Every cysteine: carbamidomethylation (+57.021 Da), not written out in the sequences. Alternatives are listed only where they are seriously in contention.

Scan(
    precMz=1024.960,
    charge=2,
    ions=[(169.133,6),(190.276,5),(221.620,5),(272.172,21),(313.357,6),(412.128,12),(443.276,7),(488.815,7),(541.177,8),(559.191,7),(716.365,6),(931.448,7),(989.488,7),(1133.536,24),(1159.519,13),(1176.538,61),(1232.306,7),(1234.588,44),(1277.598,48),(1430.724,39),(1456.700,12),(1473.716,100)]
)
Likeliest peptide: GMGESNPVTGSTCDNVK(+43.01)PR [40%] / none of these [60%]
Peaks accounted for: y2 at 272.172, y3 at 443.276, b6-NH3 at 559.191, y7 at 931.448, y10-NH3 at 1159.519, y10 at 1176.538, y11 at 1277.598, y13-NH3 at 1456.700, y13 at 1473.716

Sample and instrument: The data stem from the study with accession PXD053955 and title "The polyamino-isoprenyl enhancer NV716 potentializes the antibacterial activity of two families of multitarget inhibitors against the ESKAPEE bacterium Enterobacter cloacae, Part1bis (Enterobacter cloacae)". Sample: Enterobacter cloacae. The sample: strain: ATCC 23355; material: cell lysate; extract: streptavidin enrichment of click-labelled proteins. Digest: trypsin. Instrument | Q Exactive Plus. Note that fragments of known charge are reported as if singly charged.